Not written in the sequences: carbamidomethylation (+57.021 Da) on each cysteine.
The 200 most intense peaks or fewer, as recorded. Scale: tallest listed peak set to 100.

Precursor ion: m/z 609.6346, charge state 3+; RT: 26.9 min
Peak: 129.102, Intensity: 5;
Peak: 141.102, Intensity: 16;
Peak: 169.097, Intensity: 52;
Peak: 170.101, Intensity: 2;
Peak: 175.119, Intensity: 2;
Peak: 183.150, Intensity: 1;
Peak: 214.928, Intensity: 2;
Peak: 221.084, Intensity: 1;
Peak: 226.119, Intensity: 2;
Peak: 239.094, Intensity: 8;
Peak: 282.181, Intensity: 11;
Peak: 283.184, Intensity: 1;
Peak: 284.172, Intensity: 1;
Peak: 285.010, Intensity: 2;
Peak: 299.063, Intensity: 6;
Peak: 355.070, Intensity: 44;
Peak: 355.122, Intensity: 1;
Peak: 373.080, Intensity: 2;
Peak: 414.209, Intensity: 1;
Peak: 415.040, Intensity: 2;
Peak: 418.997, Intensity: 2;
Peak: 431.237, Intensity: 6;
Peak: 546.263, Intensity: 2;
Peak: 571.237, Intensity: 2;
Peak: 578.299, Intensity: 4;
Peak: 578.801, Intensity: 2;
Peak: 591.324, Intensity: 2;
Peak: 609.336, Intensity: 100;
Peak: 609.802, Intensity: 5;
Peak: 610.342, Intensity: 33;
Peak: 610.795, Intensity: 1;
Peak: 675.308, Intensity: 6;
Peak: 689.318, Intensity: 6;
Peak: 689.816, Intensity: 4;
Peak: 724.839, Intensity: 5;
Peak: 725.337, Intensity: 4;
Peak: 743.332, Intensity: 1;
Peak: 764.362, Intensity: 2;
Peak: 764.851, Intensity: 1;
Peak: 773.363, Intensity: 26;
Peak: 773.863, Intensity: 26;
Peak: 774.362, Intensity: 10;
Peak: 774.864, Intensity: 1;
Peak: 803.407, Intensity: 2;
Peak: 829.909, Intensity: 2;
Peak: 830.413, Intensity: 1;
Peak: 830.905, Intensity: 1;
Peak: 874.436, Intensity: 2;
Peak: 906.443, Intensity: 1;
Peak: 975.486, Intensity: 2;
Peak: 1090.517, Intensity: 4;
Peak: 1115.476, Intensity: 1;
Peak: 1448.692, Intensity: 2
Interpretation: PALPAGTEDTAKEDAANR
Confidence: near certain, 99%
Mods: none
Mass error: +0.7 ppm
Backbone bonds with an ion: 12 of 17
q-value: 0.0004
Assignments: 141.102: a2, 169.097: b2, 170.101: b2 iso1, 175.119: y1, 226.119: internal-PAG, 282.181: b3, 283.184: b3 iso1, 414.209: y4-NH3, 431.237: y4, 546.263: y5, 571.237: internal-PAGTED, 675.308: y6, 689.318: y13²⁺, 689.816: y13²⁺ iso1, 724.839: y14²⁺, 725.337: y14²⁺ iso1, 764.362: y15-H2O²⁺, 764.851: y15-NH3²⁺, 773.363: y15²⁺, 773.863: y15²⁺ iso1, 774.362: y15²⁺ iso2, 774.864: y15²⁺ iso3, 803.407: y7, 829.909: y16²⁺, 830.413: y16²⁺ iso1, 874.436: y8, 975.486: y9, 1090.517: y10

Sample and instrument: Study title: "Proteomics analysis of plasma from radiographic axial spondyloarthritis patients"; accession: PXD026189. Taxonomy: Homo sapiens. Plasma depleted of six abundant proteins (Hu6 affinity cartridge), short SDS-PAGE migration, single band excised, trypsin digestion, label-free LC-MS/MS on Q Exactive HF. Conditions of this sample: material: depleted plasma; time: baseline; treatment: none (pre-treatment); clinical group: axial spondyloarthritis, responder. Digestion protease: trypsin. The instrument was Q Exactive HF.